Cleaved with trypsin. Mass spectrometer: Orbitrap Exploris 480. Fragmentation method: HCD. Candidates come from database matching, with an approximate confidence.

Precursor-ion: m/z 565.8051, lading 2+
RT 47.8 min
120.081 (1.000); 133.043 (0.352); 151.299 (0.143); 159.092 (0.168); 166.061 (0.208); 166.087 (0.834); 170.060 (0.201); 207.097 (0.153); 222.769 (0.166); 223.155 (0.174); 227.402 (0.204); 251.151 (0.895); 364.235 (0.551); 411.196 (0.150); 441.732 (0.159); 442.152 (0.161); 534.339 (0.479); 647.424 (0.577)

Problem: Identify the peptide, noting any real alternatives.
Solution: IHILGIC[Carbamidomethyl]GTF
Confidence: 0.99
Lower-ranked matches: -

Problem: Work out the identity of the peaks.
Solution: 120.081 [F immonium], 133.043 [C(cam) immonium], 166.087 [y1], 223.155 [a2], 251.151 [b2], 364.235 [b3], 534.339 [b5], 647.424 [b6]

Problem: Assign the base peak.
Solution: That peak, m/z 120.081, is F immonium: the immonium ion of phenylalanine.

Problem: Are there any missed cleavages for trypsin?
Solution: None present.

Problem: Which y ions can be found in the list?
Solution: y1.

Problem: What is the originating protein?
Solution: UDP-N-acetylmuramate--L-alanyl-gamma-D-glutamyl-meso-2,6-diaminoheptandioate ligase (mpl, P37773, Escherichia coli), residues 3 to 12.